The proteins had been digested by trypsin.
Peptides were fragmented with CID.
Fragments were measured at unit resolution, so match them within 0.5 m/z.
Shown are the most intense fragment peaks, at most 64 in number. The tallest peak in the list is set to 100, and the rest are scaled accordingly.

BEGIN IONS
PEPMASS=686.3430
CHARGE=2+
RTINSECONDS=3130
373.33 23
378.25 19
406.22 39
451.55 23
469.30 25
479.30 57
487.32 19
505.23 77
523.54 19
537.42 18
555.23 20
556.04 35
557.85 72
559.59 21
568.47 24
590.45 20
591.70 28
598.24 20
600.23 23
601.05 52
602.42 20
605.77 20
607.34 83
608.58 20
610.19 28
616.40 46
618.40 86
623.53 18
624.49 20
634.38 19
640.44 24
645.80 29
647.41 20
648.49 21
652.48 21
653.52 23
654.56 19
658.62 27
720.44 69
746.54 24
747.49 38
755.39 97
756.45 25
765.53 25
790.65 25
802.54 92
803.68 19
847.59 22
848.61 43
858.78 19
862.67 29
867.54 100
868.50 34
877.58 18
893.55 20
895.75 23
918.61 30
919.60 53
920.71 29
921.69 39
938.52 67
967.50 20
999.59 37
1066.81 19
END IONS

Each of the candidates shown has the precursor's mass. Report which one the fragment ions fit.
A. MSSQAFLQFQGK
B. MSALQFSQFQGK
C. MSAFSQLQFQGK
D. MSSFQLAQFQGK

A fits best. How many b and y ions does each candidate match? 11 for A, 4 for B, 7 for C and 6 for D.

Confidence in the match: 0.99
Peak identities:
* 406.22 = a4
* 479.30 = y4
* 487.32 = b5-H2O
* 505.23 = b5
* 607.34 = y5
* 634.38 = b6-H2O
* 720.44 = y6
* 765.53 = b7
* 867.54 = y7
* 868.50 = y7 13C
* 893.55 = b8
* 938.52 = y8